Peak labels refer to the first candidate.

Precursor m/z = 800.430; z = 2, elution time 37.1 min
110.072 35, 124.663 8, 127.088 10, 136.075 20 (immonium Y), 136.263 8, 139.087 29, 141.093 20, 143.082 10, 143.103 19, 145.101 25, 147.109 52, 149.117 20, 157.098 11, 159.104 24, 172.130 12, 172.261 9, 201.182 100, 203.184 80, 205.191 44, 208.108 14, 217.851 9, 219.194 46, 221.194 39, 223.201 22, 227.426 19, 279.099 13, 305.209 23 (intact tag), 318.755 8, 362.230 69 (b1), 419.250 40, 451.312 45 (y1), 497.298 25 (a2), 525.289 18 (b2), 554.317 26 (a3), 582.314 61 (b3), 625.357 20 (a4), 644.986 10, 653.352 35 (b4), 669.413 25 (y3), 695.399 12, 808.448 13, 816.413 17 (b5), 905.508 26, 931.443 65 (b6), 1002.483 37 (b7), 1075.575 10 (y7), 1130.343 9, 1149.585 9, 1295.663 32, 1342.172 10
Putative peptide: (+304.21)-GYGAYDAFK(+304.21), probability 99%
Modifications: an iTRAQ 8-plex tag on the N-terminus and an iTRAQ 8-plex tag on K9
Chemical formula: C61[13C]14H110N16[15N]2O20
Intensity explained: 37%
Bonds covered: 8 of 8
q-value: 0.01
Organism: Capra hircus
Neutral mass: 1598.845 Da
Termini: one end was not made by the enzyme
Order not shown by the fragments: none

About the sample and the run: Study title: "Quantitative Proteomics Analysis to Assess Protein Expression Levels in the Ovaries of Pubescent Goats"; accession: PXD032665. The sample originates from Capra hircus. The sample: strain: Anhui white goat; material: ovary; itraq mix: prepubertal and pubertal ovaries. The digest was prepared with trypsin. The measurements were made on Q Exactive HF.